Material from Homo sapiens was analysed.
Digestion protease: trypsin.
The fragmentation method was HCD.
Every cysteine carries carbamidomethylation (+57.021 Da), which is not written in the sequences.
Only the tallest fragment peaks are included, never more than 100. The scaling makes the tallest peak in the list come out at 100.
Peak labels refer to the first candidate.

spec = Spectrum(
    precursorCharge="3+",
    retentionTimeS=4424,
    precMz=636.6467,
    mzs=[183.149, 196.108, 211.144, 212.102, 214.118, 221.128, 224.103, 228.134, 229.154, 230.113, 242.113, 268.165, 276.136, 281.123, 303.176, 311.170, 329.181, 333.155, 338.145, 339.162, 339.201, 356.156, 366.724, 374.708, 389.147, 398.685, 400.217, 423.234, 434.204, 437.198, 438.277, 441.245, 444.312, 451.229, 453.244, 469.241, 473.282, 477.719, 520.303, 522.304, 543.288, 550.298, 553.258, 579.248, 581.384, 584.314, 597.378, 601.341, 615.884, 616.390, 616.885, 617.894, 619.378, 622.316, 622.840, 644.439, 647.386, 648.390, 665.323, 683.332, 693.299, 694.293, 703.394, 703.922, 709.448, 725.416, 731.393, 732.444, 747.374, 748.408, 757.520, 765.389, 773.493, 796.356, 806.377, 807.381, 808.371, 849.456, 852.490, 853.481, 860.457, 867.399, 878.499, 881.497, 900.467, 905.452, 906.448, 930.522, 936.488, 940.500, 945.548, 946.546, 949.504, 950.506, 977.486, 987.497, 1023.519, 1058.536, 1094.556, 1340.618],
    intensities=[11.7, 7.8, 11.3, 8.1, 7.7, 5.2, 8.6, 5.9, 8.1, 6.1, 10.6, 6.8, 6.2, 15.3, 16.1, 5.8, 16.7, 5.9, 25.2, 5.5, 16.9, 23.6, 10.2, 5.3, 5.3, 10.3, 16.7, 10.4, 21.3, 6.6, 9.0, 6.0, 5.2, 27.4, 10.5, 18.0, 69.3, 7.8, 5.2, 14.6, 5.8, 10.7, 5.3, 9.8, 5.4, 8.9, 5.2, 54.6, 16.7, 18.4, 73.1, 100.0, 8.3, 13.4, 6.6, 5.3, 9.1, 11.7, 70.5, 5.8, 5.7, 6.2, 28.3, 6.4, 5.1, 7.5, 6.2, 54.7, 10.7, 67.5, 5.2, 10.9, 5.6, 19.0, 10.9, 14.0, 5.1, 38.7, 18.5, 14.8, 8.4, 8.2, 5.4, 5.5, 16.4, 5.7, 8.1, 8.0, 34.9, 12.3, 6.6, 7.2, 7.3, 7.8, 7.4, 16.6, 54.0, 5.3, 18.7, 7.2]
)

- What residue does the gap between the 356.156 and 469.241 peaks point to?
  Observed difference: 113.085. Matching residue: leucine or isoleucine (L/I). Residue mass: 113.084.

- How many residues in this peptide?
  The peptide has 18 residues.

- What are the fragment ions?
  y2 at 303.176, y4 at 473.282, y5 at 601.341, y6 at 748.408, y6 2+ at 374.708, y7 at 849.456, y8 at 936.488, y9 at 1023.519, y10 at 1094.556, y12 at 1340.618, b2 at 242.113, b4 at 356.156, b5 at 469.241, b7 at 683.332, y5-NH3 at 584.314, b2-H2O at 224.103, b3-H2O at 281.123, b4-H2O at 338.145, b5-H2O at 451.229, b6-H2O at 550.298, b7-H2O at 665.323, b8-H2O at 796.356, b9-H2O at 867.399, a2 at 214.118, a5 at 441.245, int. GGI at 228.134, int. FQ at 276.136, int. TGGI at 329.181, int. FQG at 333.155, int. TFQG at 434.204

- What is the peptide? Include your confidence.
  [Carbamyl]-PTGGIVDMASSTFQGIQR
Certainty: 0.99
Alternative assignments: none in contention

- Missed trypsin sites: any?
  No.

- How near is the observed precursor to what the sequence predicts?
  The theoretical m/z is 636.6475, which gives an error of -1.3 ppm.